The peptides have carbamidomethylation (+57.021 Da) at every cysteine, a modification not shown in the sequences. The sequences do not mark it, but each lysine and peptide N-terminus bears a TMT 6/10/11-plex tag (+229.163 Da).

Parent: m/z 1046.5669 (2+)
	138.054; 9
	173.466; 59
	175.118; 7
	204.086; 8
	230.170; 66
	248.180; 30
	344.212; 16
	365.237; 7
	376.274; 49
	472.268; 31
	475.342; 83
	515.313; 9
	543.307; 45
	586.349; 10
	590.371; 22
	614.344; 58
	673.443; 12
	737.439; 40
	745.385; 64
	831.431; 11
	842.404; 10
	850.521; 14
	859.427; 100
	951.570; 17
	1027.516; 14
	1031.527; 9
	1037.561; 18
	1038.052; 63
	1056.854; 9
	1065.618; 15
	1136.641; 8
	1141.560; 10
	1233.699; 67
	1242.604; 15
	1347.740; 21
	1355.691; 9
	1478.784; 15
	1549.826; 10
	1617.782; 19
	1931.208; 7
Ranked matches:
#1 NQAAMNPANTIFDVK	99%
Molecular formula: C86[13C]8H152N22[15N]2O27S; Precursor error: +0.2 ppm; Intensity explained: 85%; Cleavages seen: 14 of 14; Protein: Ribosome-associated molecular chaperone SSB1 (SSB1, G0SCU5); Order not fixed by the main ion series: none
Ion assignments: 859.43 [b6]; 475.34 [y2]; 1233.70 [y9]; 230.17 [tag ion]; 745.39 [b5]; 1038.05 [precursor-NH3++]; 614.34 [b4]; 376.27 [y1]; 543.31 [b3]; 737.44 [y4]; 472.27 [b2]; 590.37 [y3]; 1347.74 [y10]; 1617.78 [b13]; 1037.56 [precursor-H2O++]; 951.57 [y6]; 344.21 [b1]; 1478.78 [y11]; 1065.62 [y7]; 1242.60 [b10]; 1027.52 [b8]; 850.52 [y5]; 831.43 [a6]; 1141.56 [b9]; 1549.83 [y12]; 842.40 [b6-NH3]; 586.35 [a4]; 515.31 [a3]; 1355.69 [b11]; 1136.64 [y8]

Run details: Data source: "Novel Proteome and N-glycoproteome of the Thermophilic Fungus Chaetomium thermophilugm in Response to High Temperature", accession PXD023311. The sample was obtained from Thermochaetoides thermophila. The sample: strain: CGMCC 3.17990; material: mycelium; medium: CCM medium; time: 3 days growth; temperature: 30, 50 and 55 °C mixed in one TMT set; fraction: 11. Enzyme: trypsin. Instrument = Q Exactive Plus; fragmentation = HCD.